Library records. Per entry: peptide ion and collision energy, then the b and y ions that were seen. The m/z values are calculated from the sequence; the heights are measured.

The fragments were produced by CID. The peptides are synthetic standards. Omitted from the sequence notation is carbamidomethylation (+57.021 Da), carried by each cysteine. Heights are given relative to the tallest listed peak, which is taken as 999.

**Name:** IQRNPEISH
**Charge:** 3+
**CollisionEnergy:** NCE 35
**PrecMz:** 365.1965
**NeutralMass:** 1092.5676
ProductMz	abundance	annotation
156.0768	208	y1
242.1499	140	b2
243.1088	98	y2
243.1214	98	y4^2+
256.6506	94	b4^2+
291.6477	778	y5^2+
305.1770	50	b5^2+
348.6692	19	y6^2+
356.1928	663	y3
369.6983	8	b6^2+
398.2510	28	b3
426.2403	29	b7^2+
426.7198	899	y7^2+
469.7563	17	b8^2+
485.2354	52	y4
490.7491	999	y8^2+
512.2939	328	b4
582.2882	47	y5
609.3467	2	b5
696.3311	7	y6
738.3893	12	b6
//

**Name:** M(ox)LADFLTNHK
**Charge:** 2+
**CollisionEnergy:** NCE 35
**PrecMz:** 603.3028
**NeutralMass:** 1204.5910
ProductMz	abundance	annotation
261.1267	300	b2
284.1717	53	y2
332.1638	203	b3
380.2110	31	y6^2+
398.2146	116	y3
437.7245	29	y7^2+
447.1908	334	b4
473.2431	118	y8^2+
499.2623	286	y4
529.7851	91	y9^2+
530.2501	91	b9^2+
594.2592	999	b5
612.3464	182	y5
707.3433	121	b6
759.4148	520	y6
808.3909	60	b7
874.4418	688	y7
922.4339	40	b8
945.4789	971	y8
1058.5629	38	y9
1059.4928	92	b9
//

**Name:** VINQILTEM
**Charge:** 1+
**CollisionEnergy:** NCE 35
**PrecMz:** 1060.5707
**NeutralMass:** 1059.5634
ProductMz	abundance	annotation
327.2027	5	b3
380.1486	7	y3
455.2613	52	b4
493.2327	16	y4
568.3453	262	b5
606.3167	28	y5
681.4294	292	b6
734.3753	21	y6
782.4771	195	b7
848.4182	66	y7
911.5197	999	b8
961.5023	5	y8
//

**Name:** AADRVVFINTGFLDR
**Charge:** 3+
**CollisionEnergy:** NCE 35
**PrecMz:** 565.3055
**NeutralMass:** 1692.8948
ProductMz	abundance	annotation
175.1190	176	y1
202.1186	20	y3^2+
257.1426	23	b5^2+
258.1085	58	b3
290.1459	102	y2
304.1635	85	y5^2+
306.6768	59	b6^2+
380.2110	245	b7^2+
403.2299	448	y3
411.7089	118	y7^2+
414.2096	134	b4
436.7531	487	b8^2+
468.2509	194	y8^2+
513.2780	611	b5
550.2984	999	y4
572.8091	107	b11^2+
591.3193	262	y10^2+
607.3198	602	y5
612.3464	336	b6
646.3433	287	b12^2+
702.8853	157	b13^2+
708.3675	306	y6
718.9041	184	y12^2+
759.4148	569	b7
760.3988	309	b14^2+
776.4175	191	y13^2+
822.4105	233	y7
872.4988	361	b8
935.4945	31	y8
986.5418	151	b9
1082.5629	18	y9
1087.5895	12	b10
1144.6110	8	b11
//

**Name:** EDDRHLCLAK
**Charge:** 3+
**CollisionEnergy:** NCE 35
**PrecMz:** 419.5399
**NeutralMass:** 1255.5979
ProductMz	abundance	annotation
147.1128	76	y1
166.1206	4	y3^2+
218.1499	23	y2
245.0768	64	b2
246.1360	61	y4^2+
258.6061	5	b4^2+
302.6780	172	y5^2+
327.1355	91	b5^2+
331.2340	49	y3
360.1038	69	b3
371.2074	40	y6^2+
383.6776	96	b6^2+
449.2580	191	y7^2+
463.6929	85	b7^2+
491.2646	999	y4
506.7715	304	y8^2+
516.2049	25	b4
520.2349	185	b8^2+
555.7535	589	b9^2+
604.3487	135	y5
653.2638	79	b5
741.4076	8	y6
766.3478	12	b6
926.3785	3	b7
//

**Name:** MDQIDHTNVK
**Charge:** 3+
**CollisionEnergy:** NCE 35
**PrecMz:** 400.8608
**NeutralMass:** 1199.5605
ProductMz	abundance	annotation
147.1128	11	y1
231.1396	7	y4^2+
246.1812	11	y2
247.0747	67	b2
299.6690	54	y5^2+
357.1825	61	y6^2+
360.2242	11	y3
370.6552	21	b6^2+
375.1333	26	b3
413.7245	79	y7^2+
421.1791	2	b7^2+
461.2718	39	y4
477.7538	283	y8^2+
478.2005	283	b8^2+
488.2173	16	b4
527.7347	19	b9^2+
535.2673	999	y9^2+
598.3307	19	y5
603.2443	10	b5
713.3577	25	y6
740.3032	1	b6
826.4418	14	y7
841.3509	1	b7
955.3938	2	b8
//